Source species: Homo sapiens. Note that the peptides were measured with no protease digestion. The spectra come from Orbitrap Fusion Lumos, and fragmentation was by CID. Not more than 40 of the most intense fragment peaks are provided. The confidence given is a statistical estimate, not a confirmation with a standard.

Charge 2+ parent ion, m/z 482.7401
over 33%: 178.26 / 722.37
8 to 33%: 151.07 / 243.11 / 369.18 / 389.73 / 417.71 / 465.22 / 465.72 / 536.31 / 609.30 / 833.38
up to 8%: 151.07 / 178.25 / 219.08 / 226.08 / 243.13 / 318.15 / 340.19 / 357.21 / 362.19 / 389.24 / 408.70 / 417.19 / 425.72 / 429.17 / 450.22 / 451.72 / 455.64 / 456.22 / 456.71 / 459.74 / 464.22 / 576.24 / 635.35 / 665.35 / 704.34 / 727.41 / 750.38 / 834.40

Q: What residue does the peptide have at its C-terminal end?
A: The residue is leucine or isoleucine (L/I).

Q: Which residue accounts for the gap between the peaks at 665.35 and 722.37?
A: Peak-to-peak difference 57.02; matches glycine (G), residue mass 57.02.

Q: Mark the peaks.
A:
* 226.08 = b2-NH3
* 243.11 = b2
* 243.13 = y2-H2O
* 389.24 = y3
* 417.19 = b7++
* 425.72 = y7++
* 429.17 = b4
* 536.31 = y4
* 576.24 = b5
* 665.35 = y5
* 704.34 = b6
* 722.37 = y6
* 833.38 = b7

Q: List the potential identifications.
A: NQGEFKEL, very strong, 99%

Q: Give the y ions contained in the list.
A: y3, y4, y5, y6 and y7.

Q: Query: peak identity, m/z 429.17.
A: m/z 429.17 is due to b4, that is, the first 4 residues (NQGE), charge 1+.

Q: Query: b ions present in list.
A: b2, b4, b5, b6 and b7.

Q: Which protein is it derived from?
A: Protein S100-A9 (S100A9, P06702), residues 33 to 40.